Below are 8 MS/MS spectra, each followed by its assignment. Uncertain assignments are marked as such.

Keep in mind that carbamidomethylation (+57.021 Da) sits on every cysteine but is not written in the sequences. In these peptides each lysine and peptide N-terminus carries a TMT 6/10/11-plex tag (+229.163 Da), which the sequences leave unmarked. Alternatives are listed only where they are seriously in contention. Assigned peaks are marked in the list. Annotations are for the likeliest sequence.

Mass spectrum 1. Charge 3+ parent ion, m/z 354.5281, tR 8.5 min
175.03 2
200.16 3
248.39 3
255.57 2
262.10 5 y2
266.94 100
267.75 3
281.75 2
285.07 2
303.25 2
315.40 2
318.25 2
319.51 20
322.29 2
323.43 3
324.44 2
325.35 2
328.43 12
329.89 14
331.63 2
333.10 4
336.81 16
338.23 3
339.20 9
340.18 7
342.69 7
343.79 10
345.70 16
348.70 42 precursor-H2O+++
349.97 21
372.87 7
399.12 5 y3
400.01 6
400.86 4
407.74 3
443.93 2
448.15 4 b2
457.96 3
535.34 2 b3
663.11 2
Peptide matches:
  AFSQHSR (60%)
Observed mass: 1060.562 Da

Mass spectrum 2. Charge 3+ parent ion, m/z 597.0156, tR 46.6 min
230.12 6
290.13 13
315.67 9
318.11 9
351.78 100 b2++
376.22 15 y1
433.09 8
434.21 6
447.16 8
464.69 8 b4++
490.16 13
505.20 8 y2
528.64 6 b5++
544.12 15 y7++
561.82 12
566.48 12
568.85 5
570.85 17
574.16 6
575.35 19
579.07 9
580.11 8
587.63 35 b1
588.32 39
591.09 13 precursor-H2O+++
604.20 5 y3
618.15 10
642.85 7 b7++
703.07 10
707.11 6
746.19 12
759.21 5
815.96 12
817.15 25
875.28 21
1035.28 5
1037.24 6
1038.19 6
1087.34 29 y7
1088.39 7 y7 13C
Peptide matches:
  KDPEQEVEK (90%)
Modified residues: only the fixed ones; Elemental formula: C70[13C]12H136N15[15N]3O25; Protein match: Serrate RNA effector molecule homolog (Srrt, Q99MR6); Position in protein: 690-698; Observed mass: 1788.025 Da; Order not fixed by the main ion series: P3-E4

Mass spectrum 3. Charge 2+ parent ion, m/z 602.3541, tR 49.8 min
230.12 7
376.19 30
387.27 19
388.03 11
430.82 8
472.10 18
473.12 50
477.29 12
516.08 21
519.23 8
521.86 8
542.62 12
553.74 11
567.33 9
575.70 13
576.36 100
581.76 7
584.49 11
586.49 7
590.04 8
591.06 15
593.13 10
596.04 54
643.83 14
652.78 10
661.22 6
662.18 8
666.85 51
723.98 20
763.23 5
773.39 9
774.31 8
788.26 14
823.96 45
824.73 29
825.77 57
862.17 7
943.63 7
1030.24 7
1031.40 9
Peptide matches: unassigned
Observed mass: 1202.694 Da

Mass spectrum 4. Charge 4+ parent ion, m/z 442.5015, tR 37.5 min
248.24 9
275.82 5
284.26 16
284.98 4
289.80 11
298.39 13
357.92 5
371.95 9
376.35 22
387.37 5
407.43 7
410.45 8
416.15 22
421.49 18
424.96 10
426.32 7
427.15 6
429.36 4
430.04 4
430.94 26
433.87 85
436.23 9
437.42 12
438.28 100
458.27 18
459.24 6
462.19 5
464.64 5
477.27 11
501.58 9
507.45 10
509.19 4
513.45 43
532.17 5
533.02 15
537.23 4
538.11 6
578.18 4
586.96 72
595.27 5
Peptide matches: unassigned
Observed mass: 1765.977 Da

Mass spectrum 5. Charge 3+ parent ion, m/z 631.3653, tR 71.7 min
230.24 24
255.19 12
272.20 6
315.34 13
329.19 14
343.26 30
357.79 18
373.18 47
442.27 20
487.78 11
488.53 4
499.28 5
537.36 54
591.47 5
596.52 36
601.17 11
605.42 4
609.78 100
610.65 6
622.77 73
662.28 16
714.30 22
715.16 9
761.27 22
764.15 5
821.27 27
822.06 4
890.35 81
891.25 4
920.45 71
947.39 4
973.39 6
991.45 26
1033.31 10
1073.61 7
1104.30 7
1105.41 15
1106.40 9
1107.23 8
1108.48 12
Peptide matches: not identified
Observed mass: 1891.074 Da

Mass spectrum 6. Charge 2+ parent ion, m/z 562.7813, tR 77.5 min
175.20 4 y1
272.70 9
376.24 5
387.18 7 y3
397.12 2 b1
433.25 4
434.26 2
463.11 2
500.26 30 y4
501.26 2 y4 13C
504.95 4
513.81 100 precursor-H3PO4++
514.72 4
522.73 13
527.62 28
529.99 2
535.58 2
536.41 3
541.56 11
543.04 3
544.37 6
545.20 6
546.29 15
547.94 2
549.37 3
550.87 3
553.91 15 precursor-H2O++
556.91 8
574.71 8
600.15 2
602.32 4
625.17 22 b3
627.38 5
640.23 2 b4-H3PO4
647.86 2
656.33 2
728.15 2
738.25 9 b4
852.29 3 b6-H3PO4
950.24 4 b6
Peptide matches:
  S[Phospho]LDLPDR (55%)
Observed mass: 1123.548 Da

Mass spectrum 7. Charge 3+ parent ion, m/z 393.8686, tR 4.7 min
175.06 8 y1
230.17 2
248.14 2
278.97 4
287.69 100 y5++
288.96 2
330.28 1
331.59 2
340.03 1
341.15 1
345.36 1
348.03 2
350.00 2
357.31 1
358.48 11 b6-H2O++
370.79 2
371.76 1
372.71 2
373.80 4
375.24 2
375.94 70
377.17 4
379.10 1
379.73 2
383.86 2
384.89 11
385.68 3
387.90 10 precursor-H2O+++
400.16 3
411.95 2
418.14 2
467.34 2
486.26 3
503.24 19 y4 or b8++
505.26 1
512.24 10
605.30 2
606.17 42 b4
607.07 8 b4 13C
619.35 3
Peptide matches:
  SSSDAGRDR (25%)
Observed mass: 1178.584 Da

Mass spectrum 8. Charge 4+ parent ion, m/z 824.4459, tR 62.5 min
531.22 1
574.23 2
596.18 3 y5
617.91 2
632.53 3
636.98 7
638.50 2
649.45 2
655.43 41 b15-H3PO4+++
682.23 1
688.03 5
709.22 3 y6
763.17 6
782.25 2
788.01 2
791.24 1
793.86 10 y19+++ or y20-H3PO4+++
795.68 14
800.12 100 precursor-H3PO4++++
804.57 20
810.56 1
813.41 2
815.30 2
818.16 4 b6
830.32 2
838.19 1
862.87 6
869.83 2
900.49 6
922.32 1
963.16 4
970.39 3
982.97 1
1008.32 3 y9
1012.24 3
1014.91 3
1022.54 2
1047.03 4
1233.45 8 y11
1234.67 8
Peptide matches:
  TAEGTEPKPQGAIRS[Phospho]PQGLELPLPNR (90%)
Modified residues: phosphorylation on S15; Elemental formula: C135[13C]8H239N38[15N]2O46P; Protein match: Ankyrin-2 (Ank2, Q8C8R3); Position in protein: 2350-2375; Observed mass: 3293.754 Da; Order not fixed by the main ion series: T1-E6, P7-S15, P16-Q17, G18-E20, P22-R26

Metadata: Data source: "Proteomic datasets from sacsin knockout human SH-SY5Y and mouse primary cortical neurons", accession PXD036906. Sampled organism(s): Mus musculus. Digest: trypsin. The fragmentation method was CID. The fragment scans are low resolution (about ±0.5 m/z).